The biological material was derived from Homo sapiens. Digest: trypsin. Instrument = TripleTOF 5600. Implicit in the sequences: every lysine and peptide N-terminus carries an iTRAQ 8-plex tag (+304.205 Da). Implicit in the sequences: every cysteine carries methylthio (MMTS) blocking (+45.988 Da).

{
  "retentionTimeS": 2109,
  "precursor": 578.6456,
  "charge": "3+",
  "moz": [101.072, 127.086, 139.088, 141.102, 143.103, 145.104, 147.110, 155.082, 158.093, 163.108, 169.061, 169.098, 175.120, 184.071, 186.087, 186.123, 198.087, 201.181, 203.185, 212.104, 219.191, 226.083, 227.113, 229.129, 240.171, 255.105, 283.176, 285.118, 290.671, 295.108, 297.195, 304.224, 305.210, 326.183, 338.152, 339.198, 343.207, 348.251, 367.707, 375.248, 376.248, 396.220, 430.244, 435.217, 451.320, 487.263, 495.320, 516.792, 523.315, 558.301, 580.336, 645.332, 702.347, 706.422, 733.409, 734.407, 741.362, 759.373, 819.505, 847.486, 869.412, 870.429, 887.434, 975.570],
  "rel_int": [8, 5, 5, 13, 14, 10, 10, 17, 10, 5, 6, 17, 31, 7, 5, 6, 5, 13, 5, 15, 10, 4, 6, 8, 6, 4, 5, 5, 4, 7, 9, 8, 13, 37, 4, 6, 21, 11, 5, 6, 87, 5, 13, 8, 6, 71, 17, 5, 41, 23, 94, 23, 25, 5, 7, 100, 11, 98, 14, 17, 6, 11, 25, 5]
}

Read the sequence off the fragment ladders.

The precursor's neutral mass is 1732.915 Da, given m/z 578.6456 and charge 3+.

Series: y; read from: C-terminus; start: water plus a proton (19.018):
y1 175.120: +156.102 = R
y3 343.207: +168.087 = a mass that would fit A + P
y4 430.244: +87.037 = S
y5 487.263: +57.019 = G
y6 558.301: +71.038 = A
y7 645.332: +87.031 = S
y8 702.347: +57.015 = G
y9 759.373: +57.026 = G
y10 887.434: +128.061 = Q
Difference between MH+ and the last y ion: 846.49 = unidentified residues

b series, N-terminal end first, starting from the mass of a proton (1.007):
b1 376.248: +375.241 = A with the terminal +304.21
b2 523.315: +147.067 = F
b3 580.336: +57.021 = G
b5 734.407: +154.071 = a mass that would fit G + P
b6 847.486: +113.079 = L/I

Reading, N- to C-terminus: AFG<gap 154.071>LQGGSAGS<gap 168.087>R (unresolved stretches are given as masses). Leu and Ile weigh the same, so both are written L.

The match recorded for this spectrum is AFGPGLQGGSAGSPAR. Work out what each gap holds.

Gap 154.071 -> PG (154.074)
Gap 168.087 -> PA (168.090)
Whole peptide: calculated 1732.916 Da, measured 1732.915.

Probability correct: 99%
Annotated peaks:
* 101.072 = immonium Q
* 127.086 = int. GP-CO
* 141.102 = int. PA-CO
* 155.082 = int. GP
* 158.093 = y1-NH3
* 169.098 = int. PA
* 175.120 = y1
* 186.087 = int. QG
* 212.104 = int. GPG
* 229.129 = y2-NH3
* 305.210 = tag ion
* 326.183 = y3-NH3
* 343.207 = y3
* 348.251 = a1
* 376.248 = b1
* 430.244 = y4
* 435.217 = y10-H2O²⁺
* 487.263 = y5
* 495.320 = a2
* 523.315 = b2
* 558.301 = y6
* 580.336 = b3
* 645.332 = y7
* 702.347 = y8
* 706.422 = a5
* 734.407 = b5
* 741.362 = y9-H2O
* 759.373 = y9
* 819.505 = a6
* 847.486 = b6
* 869.412 = y10-H2O
* 887.434 = y10
* 975.570 = b7